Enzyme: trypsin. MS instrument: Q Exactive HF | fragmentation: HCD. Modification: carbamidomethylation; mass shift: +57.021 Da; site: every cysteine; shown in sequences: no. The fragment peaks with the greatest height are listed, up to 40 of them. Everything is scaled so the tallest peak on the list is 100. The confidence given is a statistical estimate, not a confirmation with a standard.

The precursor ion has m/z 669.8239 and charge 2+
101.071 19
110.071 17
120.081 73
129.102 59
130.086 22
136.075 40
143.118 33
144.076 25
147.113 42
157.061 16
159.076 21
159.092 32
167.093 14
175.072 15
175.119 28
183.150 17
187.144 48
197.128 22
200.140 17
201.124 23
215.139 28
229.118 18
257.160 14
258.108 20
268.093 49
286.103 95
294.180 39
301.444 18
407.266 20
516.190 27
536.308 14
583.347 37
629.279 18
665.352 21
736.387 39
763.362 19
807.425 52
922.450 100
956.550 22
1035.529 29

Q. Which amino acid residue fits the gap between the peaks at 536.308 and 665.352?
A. A residue mass of 129.043, that of glutamate (E), matches the observed gap of 129.044.

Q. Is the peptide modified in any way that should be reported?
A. No modification to report.

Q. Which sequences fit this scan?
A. DSTLDAAEEIFK
Confidence: confident, 99%

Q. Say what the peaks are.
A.
ion	m/z
imm. F	120.081
y1-H2O	129.102
y1-NH3	130.086
y1	147.113
a2	175.072
internal TL-CO	187.144
internal TL-H2O	197.128
internal LD-CO	201.124
internal TL	215.139
internal LD	229.118
internal DAA	258.108
b3-H2O	286.103
y2	294.180
y3	407.266
y4	536.308
y5	665.352
y6	736.387
y7	807.425
y8	922.450
y9	1035.529

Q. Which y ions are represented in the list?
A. y1, y2, y3, y4, y5, y6, y7, y8 and y9.

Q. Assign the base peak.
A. m/z 922.450 represents y8, namely the last 8 residues (DAAEEIFK), charge 1+.

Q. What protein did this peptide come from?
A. Kynurenine--oxoglutarate transaminase 3 (KYAT3, A0A3Q2HAK8), residues 493 to 504; it is shared, with other genes numbering 1.

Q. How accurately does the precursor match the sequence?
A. That is an error of -1.4 ppm, since the calculated m/z is 669.8248.